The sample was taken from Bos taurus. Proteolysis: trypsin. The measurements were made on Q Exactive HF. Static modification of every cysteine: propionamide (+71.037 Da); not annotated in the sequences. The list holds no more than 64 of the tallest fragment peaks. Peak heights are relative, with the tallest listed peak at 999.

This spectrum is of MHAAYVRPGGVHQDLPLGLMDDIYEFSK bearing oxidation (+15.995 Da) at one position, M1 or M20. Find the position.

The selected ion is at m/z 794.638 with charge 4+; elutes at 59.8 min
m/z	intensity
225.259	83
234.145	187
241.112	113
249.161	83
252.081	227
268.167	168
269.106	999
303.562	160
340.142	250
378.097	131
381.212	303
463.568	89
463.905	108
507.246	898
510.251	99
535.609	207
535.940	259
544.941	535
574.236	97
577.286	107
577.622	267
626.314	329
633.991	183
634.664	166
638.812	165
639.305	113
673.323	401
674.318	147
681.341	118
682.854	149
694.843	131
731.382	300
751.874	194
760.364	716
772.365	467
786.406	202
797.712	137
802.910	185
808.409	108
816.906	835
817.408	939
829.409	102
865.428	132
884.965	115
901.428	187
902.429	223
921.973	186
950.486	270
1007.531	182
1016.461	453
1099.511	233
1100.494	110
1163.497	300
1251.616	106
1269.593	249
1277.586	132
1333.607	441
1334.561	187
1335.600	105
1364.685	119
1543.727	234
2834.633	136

The site turns out to be M20: MHAAYVRPGGVHQDLPLGLM[Oxidation]DDIYEFSK. Placement on M20 fits b2 at 269.106, b14+++ at 507.246 and b15++ at 816.906; placement on M1 does not.

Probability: 0.99
Marked peaks:
  234.145 y2
  241.112 a2
  268.167 internal PLG
  269.106 b2
  340.142 b3
  378.097 internal M[Oxidation]DD
  381.212 y3
  507.246 b14+++
  510.251 y4
  544.941 b15+++
  574.236 b5
  577.286 b16+++
  633.991 b18+++
  638.812 b12++
  673.323 b6
  760.364 b14++
  772.365 y13++
  786.406 y6
  816.906 b15++
  817.408 b15++ iso1
  829.409 b7
  865.428 b16++
  901.428 y7
  921.973 b17++
  950.486 b18++
  1016.461 y8
  1163.497 y9
  1269.593 y11-CH4SO
  1333.607 y11
  1543.727 y13